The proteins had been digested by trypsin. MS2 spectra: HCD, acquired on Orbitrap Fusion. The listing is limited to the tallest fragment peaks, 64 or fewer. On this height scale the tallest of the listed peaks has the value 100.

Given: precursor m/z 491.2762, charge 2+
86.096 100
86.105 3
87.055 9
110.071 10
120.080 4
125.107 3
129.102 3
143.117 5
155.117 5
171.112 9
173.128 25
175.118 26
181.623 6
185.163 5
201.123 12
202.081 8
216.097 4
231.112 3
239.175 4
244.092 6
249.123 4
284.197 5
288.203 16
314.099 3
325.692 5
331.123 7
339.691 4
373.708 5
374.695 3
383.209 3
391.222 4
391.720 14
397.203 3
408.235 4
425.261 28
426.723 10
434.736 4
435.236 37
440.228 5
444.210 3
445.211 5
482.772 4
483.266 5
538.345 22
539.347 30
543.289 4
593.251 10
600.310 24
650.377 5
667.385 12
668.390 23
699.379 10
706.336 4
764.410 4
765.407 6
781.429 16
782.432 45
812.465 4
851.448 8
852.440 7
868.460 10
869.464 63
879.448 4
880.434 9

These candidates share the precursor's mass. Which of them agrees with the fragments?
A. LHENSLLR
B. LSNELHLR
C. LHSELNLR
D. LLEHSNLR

B (LSNELHLR).

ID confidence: confident
Ions assigned:
86.096	L/I immonium
87.055	N immonium
110.071	H immonium
173.128	a2
175.118	y1
201.123	b2
202.081	int(SN)
216.097	int(NE-28)
244.092	int(NE)
288.203	y2
331.123	int(SNE)
391.222	y6^2+
408.235	y3-17
425.261	y3
434.736	y7^2+
444.210	b4
538.345	y4
667.385	y5
764.410	y6-17
781.429	y6
868.460	y7